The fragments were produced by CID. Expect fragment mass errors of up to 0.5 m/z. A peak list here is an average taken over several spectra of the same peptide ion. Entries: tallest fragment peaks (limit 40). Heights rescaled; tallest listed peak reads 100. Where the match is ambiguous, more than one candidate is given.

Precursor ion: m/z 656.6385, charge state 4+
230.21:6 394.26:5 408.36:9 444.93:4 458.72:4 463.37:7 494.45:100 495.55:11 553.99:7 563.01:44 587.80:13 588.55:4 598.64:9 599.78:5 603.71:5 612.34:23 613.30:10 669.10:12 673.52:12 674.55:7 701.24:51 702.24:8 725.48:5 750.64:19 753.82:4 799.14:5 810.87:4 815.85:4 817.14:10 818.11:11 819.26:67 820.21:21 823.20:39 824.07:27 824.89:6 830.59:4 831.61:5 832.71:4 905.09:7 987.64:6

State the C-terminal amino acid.
K, that is, lysine.

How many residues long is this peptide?
Residue count: 17.

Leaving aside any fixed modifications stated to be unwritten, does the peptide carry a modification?
Yes. What should be reported: a TMT 6/10/11-plex tag on the N-terminus, a TMT 6/10/11-plex tag on K2, carbamidomethylation on C12 and a TMT 6/10/11-plex tag on K17.

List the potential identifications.
1. [TMT6plex]-VK[TMT6plex]EGDHVIIGQC[Carbamidomethyl]RPLSK[TMT6plex] (99%)

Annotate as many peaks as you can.
494.45 [b5 2+], 819.26 [y12 2+], 701.24 [y10 2+], 563.01 [b6 2+], 612.34 [b7 2+], 750.64 [y11 2+], 587.80 [y8 2+], 669.10 [b8 2+], 673.52 [y4], 818.11 [b11 2+], 408.36 [b3 2+], 463.37 [y2], 674.55 [y4 isotope], 905.09 [y14 2+], 987.64 [b5], 725.48 [b9 2+], 753.82 [b10 2+]

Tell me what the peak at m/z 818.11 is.
That's b11 2+ at m/z 818.11, in other words the first 11 residues (VKEGDHVIIGQ), charge 2+.

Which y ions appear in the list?
y2, y4, y8, y10, y11, y12 and y14.

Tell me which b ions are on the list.
b3, b5, b6, b7, b8, b9, b10 and b11.